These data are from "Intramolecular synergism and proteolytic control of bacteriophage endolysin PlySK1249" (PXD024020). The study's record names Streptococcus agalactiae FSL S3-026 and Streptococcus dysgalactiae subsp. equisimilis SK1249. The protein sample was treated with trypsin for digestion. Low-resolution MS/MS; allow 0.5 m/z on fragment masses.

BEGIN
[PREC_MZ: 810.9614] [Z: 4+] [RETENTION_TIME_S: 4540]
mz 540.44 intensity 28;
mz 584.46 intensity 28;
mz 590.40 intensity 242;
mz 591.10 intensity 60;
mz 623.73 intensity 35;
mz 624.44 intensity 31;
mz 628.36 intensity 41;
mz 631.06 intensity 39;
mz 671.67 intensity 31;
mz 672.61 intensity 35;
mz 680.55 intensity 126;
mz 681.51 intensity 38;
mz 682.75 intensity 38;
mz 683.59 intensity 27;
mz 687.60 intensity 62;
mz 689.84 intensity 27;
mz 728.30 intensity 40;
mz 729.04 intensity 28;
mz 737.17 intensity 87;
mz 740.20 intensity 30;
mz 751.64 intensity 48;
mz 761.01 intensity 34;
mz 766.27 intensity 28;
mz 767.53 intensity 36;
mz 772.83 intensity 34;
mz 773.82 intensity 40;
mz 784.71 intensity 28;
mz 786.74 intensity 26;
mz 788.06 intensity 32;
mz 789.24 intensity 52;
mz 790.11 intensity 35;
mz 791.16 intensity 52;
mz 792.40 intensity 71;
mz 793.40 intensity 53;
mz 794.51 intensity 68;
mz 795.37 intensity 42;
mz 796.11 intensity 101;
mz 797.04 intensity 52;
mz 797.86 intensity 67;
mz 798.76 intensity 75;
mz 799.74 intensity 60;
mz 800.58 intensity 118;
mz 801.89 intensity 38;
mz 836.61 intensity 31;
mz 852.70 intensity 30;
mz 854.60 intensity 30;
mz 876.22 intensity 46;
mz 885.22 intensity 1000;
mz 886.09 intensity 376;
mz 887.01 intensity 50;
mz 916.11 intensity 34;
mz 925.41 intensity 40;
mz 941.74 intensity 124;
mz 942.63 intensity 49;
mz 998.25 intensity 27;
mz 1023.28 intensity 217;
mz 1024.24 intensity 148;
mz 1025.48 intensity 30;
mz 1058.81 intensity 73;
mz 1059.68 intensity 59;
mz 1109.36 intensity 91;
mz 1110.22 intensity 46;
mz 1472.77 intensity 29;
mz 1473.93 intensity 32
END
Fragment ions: 680.55 -> b12++ | 737.17 -> b13++ | 836.61 -> y15++ | 885.22 -> y16++ | 925.41 -> b8+ | 941.74 -> y17++ | 1023.28 -> y18++ | 1058.81 -> y19++ | 1109.36 -> y20++ | 1472.77 -> b13+ | 1473.93 -> b13+ isotope
Top hit: VRLSNLIEVTAYIPGIGHNLQEHSVVLIR (90%)
Mods: none
Formula: C146H242N42O41
Theoretical neutral mass: 3239.8143 Da
Intensity explained: 38%
Bonds covered: 7 of 28
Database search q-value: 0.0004
Measured neutral mass: 3239.816 Da
Residues whose order the peaks leave open: V1-E8, G15-R29